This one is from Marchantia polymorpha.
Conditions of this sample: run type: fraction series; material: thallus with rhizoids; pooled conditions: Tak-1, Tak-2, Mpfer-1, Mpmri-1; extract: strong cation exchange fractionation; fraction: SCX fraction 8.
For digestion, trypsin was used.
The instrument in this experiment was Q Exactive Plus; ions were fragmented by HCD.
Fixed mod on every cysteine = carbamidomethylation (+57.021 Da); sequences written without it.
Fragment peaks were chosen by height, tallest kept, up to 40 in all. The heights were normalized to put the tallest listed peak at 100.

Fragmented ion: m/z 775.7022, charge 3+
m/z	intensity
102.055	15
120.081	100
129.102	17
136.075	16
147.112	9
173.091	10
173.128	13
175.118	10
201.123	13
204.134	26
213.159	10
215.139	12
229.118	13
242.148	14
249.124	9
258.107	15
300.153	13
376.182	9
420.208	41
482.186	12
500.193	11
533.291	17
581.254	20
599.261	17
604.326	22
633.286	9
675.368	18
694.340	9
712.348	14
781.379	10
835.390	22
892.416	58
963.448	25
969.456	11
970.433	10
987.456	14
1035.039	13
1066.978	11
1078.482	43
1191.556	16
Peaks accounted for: y1 +K 147.112, y2 +G 204.134, y4 +SE 420.208, y5 +L 533.291, y6 +A 604.326, y7 +A 675.368, y8 +C 835.390, y9 +G 892.416, y10 +A 963.448, y11 +D 1078.482, y12 +L 1191.556, b9 987.456, y1-H2O 129.102, b5-H2O 500.193, b6-H2O 599.261, b7-H2O 712.348, b9-H2O 969.456, b9-NH3 970.433, a1 102.055, a2 173.091, int(TV-CO) 173.128, int(TV) 201.123, int(VL) 213.159, int(LD) 229.118, int(LQ) 242.148, int(QE) 258.107, int(LDA) 300.153, int(FLD) 376.182, imm. F 120.081
Candidate peptides:
1) EASETVLQEFLDAGCAALSEGK (confidence 0.99)
Modifications: only the fixed ones; Chemical formula: C98H157N25O38S; Theoretical neutral mass: 2324.0842 Da; Error: +0.2 ppm; Matched intensity: 82%; Bonds covered: 12 of 21; Organism: Marchantia polymorpha; Precursor neutral mass: 2324.085 Da; Residues the ladder does not order: E1-E9, S19-E20